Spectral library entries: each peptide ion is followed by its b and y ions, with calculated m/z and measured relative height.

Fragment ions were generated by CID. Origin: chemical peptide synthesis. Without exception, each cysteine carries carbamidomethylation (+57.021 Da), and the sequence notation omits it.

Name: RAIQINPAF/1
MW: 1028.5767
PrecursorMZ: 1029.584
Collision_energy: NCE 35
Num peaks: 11
334.176 6 y3
341.230 9 b3
448.219 16 y4
469.288 26 b4
561.303 3 y5
582.372 10 b5
696.415 99 b6
793.468 10 b7
802.446 10 y7
864.505 100 b8
873.483 10 y8

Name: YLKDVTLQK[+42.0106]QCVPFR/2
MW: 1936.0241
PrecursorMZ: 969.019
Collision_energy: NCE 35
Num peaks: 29
322.187 2 y2
405.250 3 b3
419.240 100 y3
488.755 1 y7^2
518.309 23 y4
520.277 18 b4
619.345 27 b5
678.339 37 y5
709.385 1 y11^2
720.393 14 b6
806.398 55 y6
808.429 4 b13^2
830.946 94 y13^2
833.477 32 b7
887.488 7 y14^2
961.535 22 b8
976.503 56 y7
1104.562 80 y8
1131.641 32 b9
1217.646 51 y9
1259.699 20 b10
1318.694 91 y10
1417.762 29 y11
1419.730 21 b11
1518.798 91 b12
1532.789 39 y12
1615.851 2 b13
1660.884 3 y13
1762.920 6 b14

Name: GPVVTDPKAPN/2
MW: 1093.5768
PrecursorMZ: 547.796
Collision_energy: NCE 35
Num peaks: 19
230.114 22 y2
254.150 20 b3
301.151 6 y3
353.218 31 b4
421.224 1 y8^2
429.246 2 y4
454.266 22 b5
470.759 3 y9^2
481.769 27 b10^2
519.285 4 y10^2
526.298 100 y5
569.293 43 b6
641.325 29 y6
666.346 1 b7
742.373 96 y7
794.441 7 b8
841.441 42 y8
865.478 45 b9
940.510 5 y9

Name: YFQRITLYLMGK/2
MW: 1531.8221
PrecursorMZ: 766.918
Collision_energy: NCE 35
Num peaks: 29
311.139 7 b2
335.175 54 y3
362.707 3 y6^2
405.219 3 b6^2
413.231 5 y7^2
439.198 5 b3
448.259 41 y4
461.761 5 b7^2
469.773 4 y8^2
543.293 14 b8^2
595.299 28 b4
599.835 11 b9^2
611.322 55 y5
665.355 7 b10^2
685.387 21 y11^2
693.866 21 b11^2
708.383 17 b5
724.406 66 y6
809.430 21 b6
825.454 21 y7
922.515 59 b7
938.538 14 y8
1085.578 92 b8
1094.639 7 y9
1198.662 95 b9
1222.698 8 y10
1329.702 100 b10
1369.766 3 y11
1386.724 38 b11

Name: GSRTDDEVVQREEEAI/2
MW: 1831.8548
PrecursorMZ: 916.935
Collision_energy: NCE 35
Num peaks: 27
301.162 2 b3
402.210 1 b4
461.224 1 y4
517.237 41 b5
544.254 1 b10^2
622.305 8 b11^2
632.263 94 b6
686.826 8 b12^2
716.334 1 y12^2
746.368 8 y6
751.348 30 b13^2
761.306 15 b7
766.857 1 y13^2
815.869 47 b14^2
844.908 5 y14^2
851.387 21 b15^2
860.374 82 b8
874.427 8 y7
888.424 3 y15^2
959.443 12 b9
973.495 8 y8
1072.563 19 y9
1087.501 7 b10
1201.606 100 y10
1316.633 42 y11
1431.660 3 y12
1532.708 5 y13

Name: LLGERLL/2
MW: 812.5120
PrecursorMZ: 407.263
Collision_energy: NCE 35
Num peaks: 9
227.175 33 b2
284.197 1 b3
341.716 1 b6^2
350.721 3 y6^2
401.287 2 y3
530.330 2 y4
587.351 100 y5
682.425 3 b6
700.435 5 y6

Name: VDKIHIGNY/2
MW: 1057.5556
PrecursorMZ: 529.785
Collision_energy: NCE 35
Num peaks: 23
182.081 27 y1
215.103 15 b2
228.644 1 b4^2
296.124 18 y2
297.174 1 b5^2
302.148 1 y5^2
343.198 12 b3
353.146 28 y3
353.716 3 b6^2
382.227 4 b7^2
422.737 94 y7^2
439.248 100 b8^2
456.282 33 b4
466.230 55 y4
480.251 54 y8^2
593.341 79 b5
603.289 58 y5
706.425 88 b6
716.373 43 y6
763.446 15 b7
844.468 37 y7
877.489 25 b8
959.495 16 y8

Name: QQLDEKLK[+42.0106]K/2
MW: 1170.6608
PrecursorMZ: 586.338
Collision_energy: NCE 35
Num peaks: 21
257.124 17 b2
317.218 33 y2
344.224 1 y5^2
370.208 12 b3
371.690 4 b6^2
401.737 10 y6^2
428.232 2 b7^2
430.302 22 y3
458.279 17 y7^2
485.235 16 b4
513.285 64 b8^2
522.308 16 y8^2
558.397 48 y4
614.278 10 b5
687.440 100 y5
742.373 4 b6
802.467 52 y6
855.457 18 b7
915.551 68 y7
1025.563 29 b8
1043.609 7 y8

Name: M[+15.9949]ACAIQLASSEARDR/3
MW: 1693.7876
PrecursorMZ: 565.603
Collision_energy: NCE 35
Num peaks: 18
175.119 3 y1
219.080 7 b2
379.110 8 b3
410.699 3 y7^2
446.247 8 y3
450.148 3 b4
502.760 9 y9^2
517.284 2 y4
623.331 12 y11^2
646.327 7 y5
658.849 42 y12^2
691.290 2 b6
703.332 11 b13^2
733.359 1 y6
738.865 100 y13^2
760.845 7 b14^2
774.383 17 y14^2
804.374 2 b7

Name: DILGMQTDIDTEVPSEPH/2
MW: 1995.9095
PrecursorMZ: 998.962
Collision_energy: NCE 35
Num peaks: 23
469.204 2 y4
530.264 2 b5
566.257 100 y5
658.323 2 b6
665.325 14 y6
759.371 2 b7
794.368 3 y7
828.365 1 y15^2
874.398 3 b8
884.907 4 y16^2
895.416 5 y8
941.449 1 y17^2
987.482 4 b9
1010.443 6 y9
1102.509 3 b10
1123.527 3 y10
1203.556 5 b11
1238.554 5 y11
1332.599 11 b12
1339.601 6 y12
1431.667 88 b13
1467.660 3 y13
1744.795 5 b16

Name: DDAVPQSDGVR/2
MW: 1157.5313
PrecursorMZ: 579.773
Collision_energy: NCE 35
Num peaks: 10
231.061 2 b2
274.187 2 y2
302.098 26 b3
379.693 7 y7^2
401.167 40 b4
429.227 2 y8^2
464.746 1 y9^2
533.268 1 y5
758.379 100 y7
857.448 2 y8

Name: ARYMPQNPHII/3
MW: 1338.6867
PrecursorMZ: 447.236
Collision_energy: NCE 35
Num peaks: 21
132.102 4 y1
240.152 8 y4^2
245.186 2 y2
261.628 2 b4^2
297.174 7 y5^2
310.155 8 b5^2
374.184 69 b6^2
382.245 19 y3
391.209 9 b3
409.730 30 y7^2
431.205 100 b7^2
479.298 63 y4
522.249 48 b4
548.261 16 b9^2
593.341 51 y5
604.803 55 b10^2
619.302 1 b5
721.399 3 y6
747.361 6 b6
818.452 3 y7
861.404 2 b7

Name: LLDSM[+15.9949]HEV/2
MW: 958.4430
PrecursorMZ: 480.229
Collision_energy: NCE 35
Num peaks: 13
227.175 29 b2
342.202 8 b3
367.145 2 y6^2
384.188 4 y3
421.689 19 b7^2
423.687 5 y7^2
429.234 2 b4
531.223 3 y4
618.255 13 y5
713.329 2 b6
733.282 100 y6
842.371 4 b7
846.366 8 y7